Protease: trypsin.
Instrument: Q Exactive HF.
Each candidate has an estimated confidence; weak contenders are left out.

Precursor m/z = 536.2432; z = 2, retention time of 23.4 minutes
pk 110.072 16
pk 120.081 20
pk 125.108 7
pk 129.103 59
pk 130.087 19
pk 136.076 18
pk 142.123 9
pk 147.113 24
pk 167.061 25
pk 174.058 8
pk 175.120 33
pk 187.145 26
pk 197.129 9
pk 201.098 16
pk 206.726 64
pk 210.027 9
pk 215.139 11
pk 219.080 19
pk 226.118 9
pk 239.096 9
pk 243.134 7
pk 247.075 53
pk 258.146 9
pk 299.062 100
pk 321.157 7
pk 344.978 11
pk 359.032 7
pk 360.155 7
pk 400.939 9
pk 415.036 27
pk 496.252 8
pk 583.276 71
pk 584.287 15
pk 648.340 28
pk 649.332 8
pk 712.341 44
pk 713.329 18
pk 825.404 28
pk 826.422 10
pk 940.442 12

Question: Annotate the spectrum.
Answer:
175.120: y1 +R
496.252: y4 +ASY
583.276: y5 +S
825.404: y7 +LE
940.442: y8 +D
247.075: b2 +MD
360.155: b3 +L
321.157: y2-NH3
219.080: a2
136.076: imm Y

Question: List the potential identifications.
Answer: MDLESASYR (0.99)

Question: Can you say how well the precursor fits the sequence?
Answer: The deviation from the calculated m/z of 536.2424 is +1.5 ppm.

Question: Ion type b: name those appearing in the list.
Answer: b2 and b3.

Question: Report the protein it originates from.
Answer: non-specific serine/threonine protein kinase (PFDSM3638_01835, A0A5C0XTL3), residues 46 to 54.

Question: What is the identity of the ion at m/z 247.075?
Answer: m/z 247.075 is b2: the first 2 residues (MD), charge 1+.